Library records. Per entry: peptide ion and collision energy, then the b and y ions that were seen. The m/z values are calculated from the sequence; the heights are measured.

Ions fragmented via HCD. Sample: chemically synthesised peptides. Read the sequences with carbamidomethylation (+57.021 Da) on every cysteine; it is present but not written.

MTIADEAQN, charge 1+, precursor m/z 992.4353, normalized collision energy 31
233.095 762 b2
261.119 999 y2
332.156 390 y3
346.180 745 b3
417.217 643 b4
532.244 948 b5
647.263 186 y6
661.286 525 b6
732.323 457 b7
860.382 237 b8

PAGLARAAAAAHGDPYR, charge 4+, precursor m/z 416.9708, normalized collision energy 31
169.097 90 b2
175.119 200 y1
226.119 40 b3
338.182 30 y2
353.533 30 b12^3
354.711 40 b8^2
372.675 300 y6^2
390.230 90 b9^2
408.193 40 y7^2
410.883 40 b14^3
425.748 80 b10^2
435.235 999 y3
443.712 20 y8^2
461.267 30 b11^2
479.230 10 y9^2
499.595 200 y15^3
523.274 450 y16^3
550.262 60 y4
607.283 480 y5
615.821 20 b14^2
720.379 20 y14^2
744.342 110 y6
748.889 20 y15^2
779.452 30 b9
815.379 40 y7
850.489 70 b10

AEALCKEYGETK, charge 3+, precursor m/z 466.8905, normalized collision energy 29
147.113 220 y1
201.087 490 b2
248.160 340 y2
272.124 90 b3
427.716 40 y7^2
434.225 140 y4
507.732 480 y8^2
564.274 300 y9^2
597.288 170 y5
599.792 999 y10^2
664.314 210 y11^2
726.330 200 y6
854.425 230 y7
1014.456 230 y8

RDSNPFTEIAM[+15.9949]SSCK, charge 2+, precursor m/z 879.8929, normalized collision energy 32
147.113 340 y1
307.143 609 y2
394.175 410 y3
473.210 350 b4
474.215 120 b8^2
481.208 509 y4
566.275 160 b10^2
628.243 130 y5
699.280 460 y6
717.331 460 b6
812.364 120 y7
818.379 400 b7
947.422 999 b8
1060.506 599 b9
1131.543 789 b10
1278.578 170 b11
1286.576 200 y11

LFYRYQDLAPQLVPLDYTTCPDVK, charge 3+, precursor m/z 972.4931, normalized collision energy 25
246.181 33 y2
458.261 65 y4
585.801 33 b9^2
618.292 33 y5
634.327 33 b10^2
654.811 393 y11^2
698.356 262 b11^2
704.345 65 y12^2
719.339 33 y6
754.898 377 b12^2
804.433 147 b13^2
820.387 65 y7
871.446 33 b6
873.443 180 y15^2
983.450 82 y8
986.473 49 b7
1098.477 98 y9
1099.557 115 b8
1170.594 655 b9
1211.561 33 y10
1308.614 999 y11
1395.706 65 b11
1407.682 65 y12
1508.790 49 b12
1607.858 147 b13

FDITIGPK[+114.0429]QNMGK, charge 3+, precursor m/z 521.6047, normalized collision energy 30
147.113 230 y1
204.134 210 y2
263.103 460 b2
335.175 70 y3
376.187 80 b3
449.218 130 y4
458.737 609 y7^2
477.234 110 b4
487.248 999 y8^2
493.769 60 b8^2
543.790 420 y9^2
577.276 140 y5
594.314 280 y10^2
650.856 210 y11^2
708.369 90 y12^2
819.414 90 y6
916.467 330 y7
973.488 849 y8
1086.572 120 y9
1187.620 40 y10

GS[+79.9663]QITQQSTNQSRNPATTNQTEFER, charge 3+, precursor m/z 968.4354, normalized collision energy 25
175.119 50 y1
304.162 30 y2
353.086 40 b3
451.230 160 y3
466.170 80 b4
563.262 20 y9^2
580.273 80 y4
647.307 260 y11^2
681.320 90 y5
695.276 30 b6
704.329 40 y12^2
748.828 40 b13^2
782.379 130 y13^2
805.850 70 b14^2
809.379 60 y6
823.335 50 b7
825.895 280 y14^2
889.924 180 y15^2
923.422 140 y7
940.418 50 b17^2
946.946 250 y16^2
997.470 230 y17^2
1024.469 200 y8
1040.986 679 y18^2
1105.015 609 y19^2
1125.517 240 y9
1169.044 420 y20^2
1196.554 50 y10
1219.568 999 y21^2
1227.038 20 b22^2
1276.110 170 y22^2
1293.607 120 y11
1407.650 30 y12